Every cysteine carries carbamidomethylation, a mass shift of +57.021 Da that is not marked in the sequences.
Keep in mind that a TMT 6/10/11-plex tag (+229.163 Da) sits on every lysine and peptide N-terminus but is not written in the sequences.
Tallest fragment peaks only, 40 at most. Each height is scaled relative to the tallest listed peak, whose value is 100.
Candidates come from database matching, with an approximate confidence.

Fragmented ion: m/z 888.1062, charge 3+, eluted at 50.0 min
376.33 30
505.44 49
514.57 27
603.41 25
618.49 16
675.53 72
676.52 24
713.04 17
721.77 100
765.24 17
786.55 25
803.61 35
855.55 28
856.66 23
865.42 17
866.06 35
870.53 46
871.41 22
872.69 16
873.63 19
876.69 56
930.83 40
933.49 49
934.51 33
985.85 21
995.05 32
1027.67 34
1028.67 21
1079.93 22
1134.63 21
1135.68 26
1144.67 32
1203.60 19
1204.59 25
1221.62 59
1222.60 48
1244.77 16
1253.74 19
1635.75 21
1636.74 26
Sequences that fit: {"MLENTDNSSPSTEHSQGLEK": "confident"}
Modified residues: only the fixed ones
Chemical formula: C104[13C]8H182N28[15N]2O42S
Intensity explained: 71%
Source protein: Zinc finger CCCH-type antiviral protein 1-like (ZC3HAV1L, Q96H79)
Taxon: Homo sapiens
Precursor neutral mass: 2661.297 Da
Ions assigned:
376.33 30 y1
505.44 49 y2
514.57 27 y7^2+
603.41 25 b3
618.49 16 y3
675.53 72 y4
676.52 24 y4 isotope
713.04 17 none
721.77 100 y11^2+
765.24 17 y12^2+
786.55 25 y5-17
803.61 35 y5
855.55 28 none
856.66 23 none
865.42 17 y14^2+
866.06 35 none
870.53 46 none
871.41 22 none
872.69 16 none
873.63 19 y6-17
876.69 56 none
930.83 40 b15^2+
933.49 49 b6
934.51 33 b6 isotope
985.85 21 b16-18^2+ or b16-17^2+
995.05 32 none
1027.67 34 y7
1028.67 21 y7 isotope
1079.93 22 b18^2+
1134.63 21 b8
1135.68 26 none
1144.67 32 none
1203.60 19 b9-18
1204.59 25 b9-17
1221.62 59 b9
1222.60 48 b9 isotope
1244.77 16 none
1253.74 19 none
1635.75 21 b13
1636.74 26 b13 isotope

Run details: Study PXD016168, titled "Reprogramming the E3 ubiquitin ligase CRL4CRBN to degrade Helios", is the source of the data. The biological material was derived from Homo sapiens. The sample: run type: fraction series; strain: Jurkat; material: cells; health: T-cell acute lymphoblastic leukemia cell line; time: 4 hours; tmt channels: vehicle (DMSO) x3, ALV1 1 µM, ALV2 1 µM; fraction: 24. The peptides come from proteins digested with trypsin. MS/MS on Orbitrap Fusion Lumos, fragmentation by CID. Low-resolution MS/MS; allow 0.5 m/z on fragment masses.